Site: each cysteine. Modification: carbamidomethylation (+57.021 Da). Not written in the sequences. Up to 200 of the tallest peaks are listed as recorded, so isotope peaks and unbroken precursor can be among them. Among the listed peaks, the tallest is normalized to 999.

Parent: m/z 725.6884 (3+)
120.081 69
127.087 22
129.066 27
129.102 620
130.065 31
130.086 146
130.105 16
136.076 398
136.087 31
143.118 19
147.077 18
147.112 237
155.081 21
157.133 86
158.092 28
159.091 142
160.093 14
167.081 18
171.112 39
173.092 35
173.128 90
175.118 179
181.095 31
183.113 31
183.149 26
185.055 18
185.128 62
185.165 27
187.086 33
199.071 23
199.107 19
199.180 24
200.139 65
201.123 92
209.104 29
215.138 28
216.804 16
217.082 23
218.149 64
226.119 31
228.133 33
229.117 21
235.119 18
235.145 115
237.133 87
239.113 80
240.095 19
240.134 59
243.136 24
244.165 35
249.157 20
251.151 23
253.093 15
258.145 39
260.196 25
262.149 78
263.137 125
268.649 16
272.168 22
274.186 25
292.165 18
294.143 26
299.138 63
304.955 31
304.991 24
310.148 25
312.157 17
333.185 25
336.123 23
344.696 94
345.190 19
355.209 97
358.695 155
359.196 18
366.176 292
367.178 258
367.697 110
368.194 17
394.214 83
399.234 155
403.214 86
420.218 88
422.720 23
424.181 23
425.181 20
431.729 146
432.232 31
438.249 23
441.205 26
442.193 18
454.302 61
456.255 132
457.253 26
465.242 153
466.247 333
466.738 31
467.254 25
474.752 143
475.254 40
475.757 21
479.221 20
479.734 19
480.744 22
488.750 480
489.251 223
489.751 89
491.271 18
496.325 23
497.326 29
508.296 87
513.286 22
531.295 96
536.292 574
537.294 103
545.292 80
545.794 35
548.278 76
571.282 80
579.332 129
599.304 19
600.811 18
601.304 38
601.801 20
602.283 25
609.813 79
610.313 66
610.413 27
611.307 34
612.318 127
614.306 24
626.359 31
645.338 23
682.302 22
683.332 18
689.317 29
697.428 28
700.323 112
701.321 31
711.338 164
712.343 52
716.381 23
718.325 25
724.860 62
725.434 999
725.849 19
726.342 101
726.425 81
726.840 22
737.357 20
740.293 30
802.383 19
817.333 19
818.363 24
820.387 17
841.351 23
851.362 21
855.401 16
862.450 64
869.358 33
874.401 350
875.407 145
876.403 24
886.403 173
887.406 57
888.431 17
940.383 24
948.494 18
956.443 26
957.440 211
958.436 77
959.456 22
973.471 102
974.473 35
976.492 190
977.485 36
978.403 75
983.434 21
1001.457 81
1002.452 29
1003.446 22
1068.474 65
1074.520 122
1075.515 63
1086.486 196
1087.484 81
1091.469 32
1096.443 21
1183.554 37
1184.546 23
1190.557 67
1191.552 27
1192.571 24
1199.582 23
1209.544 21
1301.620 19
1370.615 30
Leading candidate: RIEHPTAGNIEAWEDTHAK
Confidence: firm
Modifications: none
Theoretical neutral mass: 2174.0505 Da
Precursor error: -3.3 ppm
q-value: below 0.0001
Taxon: Mus musculus
Ion assignments:
* 147.11 = y1 +K
* 218.15 = y2 +A
* 355.21 = y3 +H
* 456.26 = y4 +T
* 571.28 = y5 +D
* 700.32 = y6 +E
* 886.40 = y7 +W
* 957.44 = y8 +A
* 479.22 = y8 2+
* 1086.49 = y9 +E
* 820.39 = y15 2+
* 399.23 = b3 +RIE
* 536.29 = b4 +H
* 268.65 = b4 2+
* 367.70 = b6 2+ +PT
* 403.21 = b7 2+ +A
* 862.45 = b8 +G
* 431.73 = b8 2+
* 976.49 = b9 +N
* 488.75 = b9 2+
* 545.29 = b10 2+ +I
* 609.81 = b11 2+ +E
* 645.34 = b12 2+ +A
* 129.10 = y1-H2O
* 130.09 = y1-NH3
* 200.14 = y2-H2O
* 201.12 = y2-NH3
* 438.25 = y4-H2O
* 1068.47 = y9-H2O
* 1001.46 = y18-NH3 2+
* 127.09 = b2-NH3 2+
* 716.38 = b6-H2O
* 358.70 = b6-H2O 2+
* 394.21 = b7-H2O 2+
* 422.72 = b8-H2O 2+
* 600.81 = b11-H2O 2+
* 601.30 = b11-NH3 2+
* 508.30 = a4
* 948.49 = a9
* 129.07 = internal AG
* 155.08 = internal TA-H2O
* 171.11 = internal PT-CO
* 173.09 = internal TA
* 181.10 = internal PT-H2O
* 199.07 = internal DT-H2O
* 199.11 = internal PT
* 209.10 = internal HA
* 217.08 = internal DT
* 228.13 = internal NI
* 235.12 = internal HP
* 239.11 = internal TH
* 310.15 = internal THA
* 441.21 = internal PTAGN
* 159.09 = imm W
* 130.11 = y1-H2O M+1
* 160.09 = imm W M+1
* 359.20 = b6-H2O 2+ M+1
* 432.23 = b8 2+ M+1
* 489.25 = b9 2+ M+1
* 489.75 = b9 2+ M+2
* 537.29 = b4 M+1
* 545.79 = b10 2+ M+1
* 601.80 = b11-NH3 2+ M+1
* 610.31 = b11 2+ M+1
* 701.32 = y6 M+1
* 887.41 = y7 M+1
* 958.44 = y8 M+1
* 1087.48 = y9 M+1

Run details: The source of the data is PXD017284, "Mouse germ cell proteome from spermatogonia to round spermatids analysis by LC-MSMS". The sample originates from Mus musculus. Sample details: material: male germ cells; fraction: fraction 1. Peptides were produced with trypsin as the protease. The mass spectrometer used was Q Exactive HF, with HCD as the fragmentation method.